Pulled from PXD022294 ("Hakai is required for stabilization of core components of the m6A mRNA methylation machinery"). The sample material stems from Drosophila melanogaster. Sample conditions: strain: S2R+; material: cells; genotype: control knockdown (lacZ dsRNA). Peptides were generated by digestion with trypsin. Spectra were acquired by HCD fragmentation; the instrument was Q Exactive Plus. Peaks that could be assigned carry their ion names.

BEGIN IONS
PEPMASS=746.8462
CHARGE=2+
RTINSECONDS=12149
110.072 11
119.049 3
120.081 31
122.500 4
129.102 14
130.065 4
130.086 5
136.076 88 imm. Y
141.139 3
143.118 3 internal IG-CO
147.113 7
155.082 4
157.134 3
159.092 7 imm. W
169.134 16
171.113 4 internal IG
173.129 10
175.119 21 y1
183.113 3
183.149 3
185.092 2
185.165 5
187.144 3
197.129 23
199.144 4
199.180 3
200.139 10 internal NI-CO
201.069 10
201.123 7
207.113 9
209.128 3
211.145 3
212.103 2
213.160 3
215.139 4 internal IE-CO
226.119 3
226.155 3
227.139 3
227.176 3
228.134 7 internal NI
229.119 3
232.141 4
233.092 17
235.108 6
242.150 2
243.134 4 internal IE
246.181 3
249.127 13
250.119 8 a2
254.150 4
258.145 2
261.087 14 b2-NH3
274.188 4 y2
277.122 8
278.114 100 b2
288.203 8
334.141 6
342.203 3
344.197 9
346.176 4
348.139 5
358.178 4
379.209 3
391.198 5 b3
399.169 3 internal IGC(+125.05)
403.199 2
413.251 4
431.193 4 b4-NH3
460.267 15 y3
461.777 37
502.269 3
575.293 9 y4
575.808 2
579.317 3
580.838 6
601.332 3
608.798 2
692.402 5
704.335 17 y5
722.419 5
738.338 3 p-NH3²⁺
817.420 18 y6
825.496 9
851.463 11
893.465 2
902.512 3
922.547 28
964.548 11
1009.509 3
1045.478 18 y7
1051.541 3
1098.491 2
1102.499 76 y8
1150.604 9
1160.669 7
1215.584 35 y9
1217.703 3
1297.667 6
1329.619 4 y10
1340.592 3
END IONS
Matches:
  YNIGC(+125.05)IEDWVR (confidence 0.99)
PTMs: N-ethylmaleimide on C5
Chemical formula: C67H97N17O20S
Calculated monoisotopic mass: 1491.6817 Da
Precursor mass error: -2.5 ppm
Intensity explained: 50%
Backbone bonds with an ion: 10 of 10
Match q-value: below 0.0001
Observed mass: 1491.678 Da